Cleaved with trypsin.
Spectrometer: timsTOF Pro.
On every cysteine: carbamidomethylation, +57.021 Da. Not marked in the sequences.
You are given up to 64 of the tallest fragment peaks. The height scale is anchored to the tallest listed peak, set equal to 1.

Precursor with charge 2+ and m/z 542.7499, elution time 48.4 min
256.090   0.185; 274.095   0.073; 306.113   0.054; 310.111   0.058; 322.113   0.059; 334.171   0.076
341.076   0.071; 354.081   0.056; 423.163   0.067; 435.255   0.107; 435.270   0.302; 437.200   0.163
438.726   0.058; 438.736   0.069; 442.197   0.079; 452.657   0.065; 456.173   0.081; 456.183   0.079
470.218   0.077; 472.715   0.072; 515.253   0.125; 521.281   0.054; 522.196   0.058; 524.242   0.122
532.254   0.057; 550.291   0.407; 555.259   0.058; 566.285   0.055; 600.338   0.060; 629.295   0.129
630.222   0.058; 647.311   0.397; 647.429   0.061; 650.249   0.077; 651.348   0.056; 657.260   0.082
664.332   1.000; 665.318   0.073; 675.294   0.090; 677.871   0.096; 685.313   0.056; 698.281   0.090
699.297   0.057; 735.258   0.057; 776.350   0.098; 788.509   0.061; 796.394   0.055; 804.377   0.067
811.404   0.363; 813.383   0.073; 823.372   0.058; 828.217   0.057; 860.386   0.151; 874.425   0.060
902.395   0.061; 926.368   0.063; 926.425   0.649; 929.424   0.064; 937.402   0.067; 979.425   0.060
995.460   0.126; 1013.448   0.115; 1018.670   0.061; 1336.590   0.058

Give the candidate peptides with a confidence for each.
ASDFNDFIR (high, 99%)

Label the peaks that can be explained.
b3-H2O	256.090
y3	435.270
y4	550.291
y5-NH3	647.311
b6	650.249
y5	664.332
y6	811.404
y7	926.425
y8-H2O	995.460
y8	1013.448

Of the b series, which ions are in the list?
b6.

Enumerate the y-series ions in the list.
y3, y4, y5, y6, y7 and y8.